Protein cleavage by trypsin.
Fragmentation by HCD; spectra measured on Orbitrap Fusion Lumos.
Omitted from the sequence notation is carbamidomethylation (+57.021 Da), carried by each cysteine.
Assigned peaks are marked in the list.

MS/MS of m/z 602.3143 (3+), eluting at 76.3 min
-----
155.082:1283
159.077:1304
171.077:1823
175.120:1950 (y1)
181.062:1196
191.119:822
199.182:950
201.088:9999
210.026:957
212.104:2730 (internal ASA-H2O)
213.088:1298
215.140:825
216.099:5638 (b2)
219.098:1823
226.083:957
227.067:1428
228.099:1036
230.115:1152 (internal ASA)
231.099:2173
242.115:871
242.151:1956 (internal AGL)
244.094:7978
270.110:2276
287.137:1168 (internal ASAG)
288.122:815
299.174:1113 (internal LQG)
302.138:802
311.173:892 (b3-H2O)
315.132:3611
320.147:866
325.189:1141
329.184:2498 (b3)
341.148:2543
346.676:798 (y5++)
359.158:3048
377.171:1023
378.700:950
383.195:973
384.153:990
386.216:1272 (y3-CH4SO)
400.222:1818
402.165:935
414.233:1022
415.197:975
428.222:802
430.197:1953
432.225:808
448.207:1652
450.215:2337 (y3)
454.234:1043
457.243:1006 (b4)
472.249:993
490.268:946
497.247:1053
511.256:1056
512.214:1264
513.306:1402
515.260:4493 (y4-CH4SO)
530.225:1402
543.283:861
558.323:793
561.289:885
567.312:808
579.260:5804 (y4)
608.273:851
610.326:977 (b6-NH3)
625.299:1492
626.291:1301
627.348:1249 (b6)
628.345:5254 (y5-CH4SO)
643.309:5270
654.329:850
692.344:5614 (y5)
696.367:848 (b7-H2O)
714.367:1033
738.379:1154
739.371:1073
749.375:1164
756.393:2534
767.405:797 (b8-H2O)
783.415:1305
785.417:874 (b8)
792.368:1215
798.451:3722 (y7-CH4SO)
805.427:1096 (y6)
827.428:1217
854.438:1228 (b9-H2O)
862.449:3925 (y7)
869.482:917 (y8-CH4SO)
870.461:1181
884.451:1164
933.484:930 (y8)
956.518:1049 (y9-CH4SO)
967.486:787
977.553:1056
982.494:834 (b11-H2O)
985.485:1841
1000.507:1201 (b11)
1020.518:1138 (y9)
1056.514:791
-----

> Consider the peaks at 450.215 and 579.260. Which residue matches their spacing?
Between the peaks lies a gap of 129.045, matching glutamate (E), for which the residue mass is 129.043.

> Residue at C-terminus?
Arginine, R.

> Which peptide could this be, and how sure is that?
SQLQGLSASAGLLEQM(ox)R (confident)

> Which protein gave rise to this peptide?
Laminin subunit alpha-3 (LAMA3, Q16787), residues 1845 to 1861.